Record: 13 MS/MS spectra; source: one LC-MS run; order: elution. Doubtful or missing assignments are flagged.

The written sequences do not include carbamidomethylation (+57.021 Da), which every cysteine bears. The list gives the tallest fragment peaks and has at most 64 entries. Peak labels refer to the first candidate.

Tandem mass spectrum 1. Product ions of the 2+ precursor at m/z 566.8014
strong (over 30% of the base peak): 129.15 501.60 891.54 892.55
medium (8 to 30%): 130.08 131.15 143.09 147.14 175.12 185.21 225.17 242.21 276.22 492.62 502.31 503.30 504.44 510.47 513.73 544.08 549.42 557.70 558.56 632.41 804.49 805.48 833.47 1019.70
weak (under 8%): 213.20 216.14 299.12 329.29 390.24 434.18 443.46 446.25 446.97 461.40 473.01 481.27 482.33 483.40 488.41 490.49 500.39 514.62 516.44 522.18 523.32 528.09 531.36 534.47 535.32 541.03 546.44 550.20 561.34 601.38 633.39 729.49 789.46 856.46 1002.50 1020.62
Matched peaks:
175.12	y1+
225.17	b2-NH3+
242.21	b2+
329.29	b3+
390.24	y3+
446.25	y8++
483.40	b5-H2O+
501.60	y9-H2O++
510.47	y9++
557.70	p-H2O++
632.41	y5+
729.49	y6-H2O+
804.49	y7+
805.48	y7+ iso1
891.54	y8+
892.55	y8+ iso1
1002.50	y9-NH3+
1019.70	y9+
1020.62	y9+ iso1
Peptide call: IQSGDELSKR (0.90)

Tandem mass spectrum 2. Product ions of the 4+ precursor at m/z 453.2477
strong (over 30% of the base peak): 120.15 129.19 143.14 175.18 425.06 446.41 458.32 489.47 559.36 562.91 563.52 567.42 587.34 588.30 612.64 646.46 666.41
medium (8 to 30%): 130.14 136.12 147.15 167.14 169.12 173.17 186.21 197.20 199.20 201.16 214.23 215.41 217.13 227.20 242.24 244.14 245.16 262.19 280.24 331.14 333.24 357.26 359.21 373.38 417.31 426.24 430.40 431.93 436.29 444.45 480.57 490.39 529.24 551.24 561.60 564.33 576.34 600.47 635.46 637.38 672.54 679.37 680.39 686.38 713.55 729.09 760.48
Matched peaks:
120.15	imm. F
175.18	y1+
227.20	b2-NH3+
244.14	b2+
359.21	b3+
417.31	b7++
425.06	y7++
458.32	b4+
489.47	y8++
562.91	y9++
587.34	b5+
612.64	y10++
635.46	y5+
686.38	b6+
Peptide call: SRDVEVFEGRPIHIR (0.98)

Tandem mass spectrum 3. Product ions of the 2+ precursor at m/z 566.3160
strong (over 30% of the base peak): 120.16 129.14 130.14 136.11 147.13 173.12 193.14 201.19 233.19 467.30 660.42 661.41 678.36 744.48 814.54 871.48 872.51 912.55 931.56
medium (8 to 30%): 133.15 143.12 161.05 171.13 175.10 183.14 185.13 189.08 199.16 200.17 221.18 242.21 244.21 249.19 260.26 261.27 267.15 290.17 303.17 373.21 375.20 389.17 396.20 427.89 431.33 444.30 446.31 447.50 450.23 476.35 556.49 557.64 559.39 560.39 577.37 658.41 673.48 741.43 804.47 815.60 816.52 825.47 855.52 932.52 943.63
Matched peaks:
129.14	y1-H2O+
147.13	y1+
161.05	a2+
171.13	b2-H2O+
189.08	b2+
290.17	a3+
375.20	b4+ or y3+
446.31	y4+
559.39	y5+
658.41	y6+
814.54	y8+
815.60	y8+ iso1
943.63	y9+
Peptide call: TSEGVVLAVEK (0.90)

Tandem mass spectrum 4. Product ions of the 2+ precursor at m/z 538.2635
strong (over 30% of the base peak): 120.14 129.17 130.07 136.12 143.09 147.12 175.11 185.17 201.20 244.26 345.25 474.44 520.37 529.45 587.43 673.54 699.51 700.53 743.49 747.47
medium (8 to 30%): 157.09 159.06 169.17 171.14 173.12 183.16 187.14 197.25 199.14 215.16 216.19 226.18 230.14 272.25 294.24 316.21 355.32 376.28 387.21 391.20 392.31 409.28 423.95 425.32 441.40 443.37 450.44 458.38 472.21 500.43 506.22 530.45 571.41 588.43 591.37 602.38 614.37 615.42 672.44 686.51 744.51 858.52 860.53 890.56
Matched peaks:
120.14	imm. F
129.17	y1-H2O+
136.12	imm. Y
147.12	y1+
169.17	b2-NH3+
294.24	y2+
316.21	b3-NH3+
387.21	b4-NH3+
474.44	y8++
529.45	p-H2O++
571.41	y4+
602.38	b6-NH3+
672.44	y5+
743.49	y6+
890.56	y7+
Peptide call: QGFATNYFK (0.98)

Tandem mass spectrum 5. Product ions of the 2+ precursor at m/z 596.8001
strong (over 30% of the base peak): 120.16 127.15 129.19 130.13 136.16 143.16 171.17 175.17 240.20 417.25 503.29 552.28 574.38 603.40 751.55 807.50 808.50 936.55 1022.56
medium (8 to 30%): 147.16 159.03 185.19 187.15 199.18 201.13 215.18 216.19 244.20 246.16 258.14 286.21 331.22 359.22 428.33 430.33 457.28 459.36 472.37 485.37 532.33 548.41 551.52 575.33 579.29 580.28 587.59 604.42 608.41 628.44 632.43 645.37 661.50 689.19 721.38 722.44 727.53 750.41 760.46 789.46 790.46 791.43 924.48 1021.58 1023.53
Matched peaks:
120.16	imm. F
143.16	a2+
171.17	b2+
175.17	y1+
240.20	b3-H2O+
258.14	b3+
286.21	y2-H2O+
417.25	y3+
532.33	y4+
603.40	y5+
604.42	y5+ iso1
661.50	b7+
750.41	y6+
789.46	y7-H2O+
790.46	y7-NH3+
807.50	y7+
808.50	y7+ iso1
1022.56	y9+
1023.53	y9+ iso1
Peptide call: GLSQGFADLER (0.99)

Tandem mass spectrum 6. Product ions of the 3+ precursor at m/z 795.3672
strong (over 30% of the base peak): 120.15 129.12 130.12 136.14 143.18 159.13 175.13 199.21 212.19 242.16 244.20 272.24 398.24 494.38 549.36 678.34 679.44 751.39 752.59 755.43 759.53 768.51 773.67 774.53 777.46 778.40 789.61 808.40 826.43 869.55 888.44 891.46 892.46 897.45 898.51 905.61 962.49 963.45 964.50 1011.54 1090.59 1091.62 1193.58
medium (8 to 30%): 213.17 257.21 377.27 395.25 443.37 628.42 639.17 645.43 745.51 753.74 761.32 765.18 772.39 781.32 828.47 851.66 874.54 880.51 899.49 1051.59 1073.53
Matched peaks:
120.15	imm. F
159.13	imm. W
175.13	y1+
377.27	b4-H2O+
395.25	b4+
494.38	b5+
549.36	y4+
639.17	y10++ or b12-H2O++
678.34	y5+
679.44	y5+ iso1
755.43	b7+
777.46	y6+
789.61	p-H2O+++
808.40	b8-H2O+
826.43	b8+
880.51	b9-NH3+
891.46	y7+
892.46	y7+ iso1
897.45	b9+
898.51	b9+ iso1
962.49	y8+
963.45	y8+ iso1
1073.53	y9-NH3+
1090.59	y9+
1091.62	y9+ iso1
Peptide call: EHGAVFNAAPNWQANVEVCDR (0.99)

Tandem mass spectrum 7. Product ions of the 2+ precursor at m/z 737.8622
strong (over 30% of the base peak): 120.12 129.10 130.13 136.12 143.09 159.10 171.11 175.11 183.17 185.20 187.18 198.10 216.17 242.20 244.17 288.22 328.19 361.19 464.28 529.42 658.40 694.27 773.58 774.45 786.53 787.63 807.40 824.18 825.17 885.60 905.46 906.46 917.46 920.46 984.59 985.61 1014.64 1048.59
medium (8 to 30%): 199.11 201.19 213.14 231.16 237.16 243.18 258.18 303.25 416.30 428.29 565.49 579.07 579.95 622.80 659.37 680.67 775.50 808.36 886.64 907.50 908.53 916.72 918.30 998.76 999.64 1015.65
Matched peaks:
159.10	imm. W
175.11	y1+
183.17	b2-NH3+
361.19	y2+
428.29	b4+
658.40	b6+
659.37	b6+ iso1
Peptide call: KAVEDDVEEVWR (0.70)

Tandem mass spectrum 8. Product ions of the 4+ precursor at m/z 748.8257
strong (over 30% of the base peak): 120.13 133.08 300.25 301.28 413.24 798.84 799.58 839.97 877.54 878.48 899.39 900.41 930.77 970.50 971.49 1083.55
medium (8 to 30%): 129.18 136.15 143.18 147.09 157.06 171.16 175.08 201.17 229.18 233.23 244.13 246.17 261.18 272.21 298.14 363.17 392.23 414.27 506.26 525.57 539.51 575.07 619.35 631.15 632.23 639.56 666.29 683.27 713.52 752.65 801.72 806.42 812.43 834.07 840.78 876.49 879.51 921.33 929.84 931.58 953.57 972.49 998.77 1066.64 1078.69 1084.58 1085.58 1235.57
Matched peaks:
120.13	imm. F
129.18	y1-H2O+
147.09	y1+
175.08	a2+
301.28	y3+
363.17	b3+
539.51	y10++
619.35	y11++
666.29	y17+++
752.65	y19+++
798.84	y14++
801.72	y20+++
839.97	y21+++
877.54	y22+++
929.84	y16++
930.77	b23+++ or y23+++
998.77	y17++
1066.64	b17-H2O++
1078.69	y18++
Peptide call: SDCIDFVCHFDPFDCPHKTQGQPGK (0.98)

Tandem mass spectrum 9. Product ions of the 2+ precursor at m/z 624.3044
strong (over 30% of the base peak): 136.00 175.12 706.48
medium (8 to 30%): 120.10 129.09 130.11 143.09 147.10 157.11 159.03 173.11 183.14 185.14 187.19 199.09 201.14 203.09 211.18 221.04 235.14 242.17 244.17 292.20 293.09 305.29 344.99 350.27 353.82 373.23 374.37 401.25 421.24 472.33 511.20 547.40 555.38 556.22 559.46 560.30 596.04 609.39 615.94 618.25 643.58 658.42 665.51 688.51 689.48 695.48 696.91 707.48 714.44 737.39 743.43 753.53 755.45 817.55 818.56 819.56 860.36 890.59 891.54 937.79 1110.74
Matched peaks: no assignments
Peptide call: not identified

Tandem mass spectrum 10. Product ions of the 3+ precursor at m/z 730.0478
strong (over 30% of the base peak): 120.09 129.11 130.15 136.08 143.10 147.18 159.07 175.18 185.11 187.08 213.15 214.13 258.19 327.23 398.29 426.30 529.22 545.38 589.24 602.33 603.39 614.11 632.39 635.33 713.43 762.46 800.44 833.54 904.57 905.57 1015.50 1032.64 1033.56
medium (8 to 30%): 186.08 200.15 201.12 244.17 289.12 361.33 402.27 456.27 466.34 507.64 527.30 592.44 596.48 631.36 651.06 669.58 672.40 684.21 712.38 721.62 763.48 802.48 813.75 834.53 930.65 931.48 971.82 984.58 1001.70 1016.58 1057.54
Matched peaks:
147.18	y1+
200.15	y2-H2O+
213.15	b2+
289.12	y3+
327.23	b3+
402.27	y4+
426.30	b4+
529.22	b10++
602.33	y6+
669.58	b13-H2O++
762.46	y7+
800.44	b8+
833.54	y8+
834.53	y8+ iso1
904.57	y9+
905.57	y9+ iso1
1032.64	y10+
1033.56	y10+ iso1
1057.54	b10+
Peptide call: IVNVSGTEEQVQAACSIIAAK (0.99)

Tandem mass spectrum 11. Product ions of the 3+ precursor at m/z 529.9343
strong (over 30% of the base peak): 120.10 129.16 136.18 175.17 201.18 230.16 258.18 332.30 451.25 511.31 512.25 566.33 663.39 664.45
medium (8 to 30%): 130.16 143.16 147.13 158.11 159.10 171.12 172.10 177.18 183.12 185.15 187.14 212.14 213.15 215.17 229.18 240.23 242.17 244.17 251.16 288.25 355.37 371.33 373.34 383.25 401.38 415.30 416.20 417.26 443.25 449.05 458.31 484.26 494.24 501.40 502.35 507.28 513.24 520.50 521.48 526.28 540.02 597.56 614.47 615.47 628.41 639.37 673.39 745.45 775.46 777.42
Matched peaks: no assignments
Peptide call: unidentified

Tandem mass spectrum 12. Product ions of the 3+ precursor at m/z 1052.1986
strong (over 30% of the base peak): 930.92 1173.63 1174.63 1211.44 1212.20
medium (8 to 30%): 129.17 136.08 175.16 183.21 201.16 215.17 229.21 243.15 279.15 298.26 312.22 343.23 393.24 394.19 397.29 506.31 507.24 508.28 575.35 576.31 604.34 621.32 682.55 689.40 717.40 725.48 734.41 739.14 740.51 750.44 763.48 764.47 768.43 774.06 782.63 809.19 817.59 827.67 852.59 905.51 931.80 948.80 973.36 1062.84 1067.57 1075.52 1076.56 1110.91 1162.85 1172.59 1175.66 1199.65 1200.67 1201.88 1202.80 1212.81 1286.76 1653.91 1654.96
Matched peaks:
129.17	y1-H2O+
136.08	imm. Y
201.16	a2+
229.21	b2+
507.24	b4+
604.34	b5-NH3+
621.32	b5+
717.40	b6-NH3+
734.41	b6+
827.67	y16++
905.51	y8+
930.92	y18-H2O++ or y18-NH3++
1062.84	y20++
1075.52	y10+
1076.56	y10+ iso1
1162.85	y22++
1211.44	y23++
1653.91	y16+
1654.96	y16+ iso1
Peptide call: LDYDNIPTVVFSHPPIGTIGLTEEQAAEK (0.90)

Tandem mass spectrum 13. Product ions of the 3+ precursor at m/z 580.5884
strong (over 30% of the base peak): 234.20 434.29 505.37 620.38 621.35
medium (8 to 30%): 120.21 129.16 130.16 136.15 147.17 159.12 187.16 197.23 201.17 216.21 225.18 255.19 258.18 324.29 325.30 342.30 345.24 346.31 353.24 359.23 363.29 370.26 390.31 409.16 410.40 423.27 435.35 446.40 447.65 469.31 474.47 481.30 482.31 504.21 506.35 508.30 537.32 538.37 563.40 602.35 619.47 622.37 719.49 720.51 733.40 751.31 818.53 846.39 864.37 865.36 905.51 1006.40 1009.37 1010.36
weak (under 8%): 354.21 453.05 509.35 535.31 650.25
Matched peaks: no assignments
Peptide call: unknown

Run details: Sample from Exaiptasia diaphana. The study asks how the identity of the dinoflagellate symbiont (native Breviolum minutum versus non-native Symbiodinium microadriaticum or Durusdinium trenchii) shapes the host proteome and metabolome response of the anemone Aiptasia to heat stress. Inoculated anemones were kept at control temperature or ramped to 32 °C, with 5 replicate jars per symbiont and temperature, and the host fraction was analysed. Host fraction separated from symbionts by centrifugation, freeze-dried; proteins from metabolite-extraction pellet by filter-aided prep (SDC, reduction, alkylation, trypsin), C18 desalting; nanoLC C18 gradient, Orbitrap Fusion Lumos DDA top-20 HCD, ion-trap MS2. The sample: material: host tissue fraction (symbionts removed). Proteolysis: trypsin. The measurements used Orbitrap Fusion Lumos as the mass spectrometer and HCD for fragmentation. Fragment tolerance: 0.5 m/z.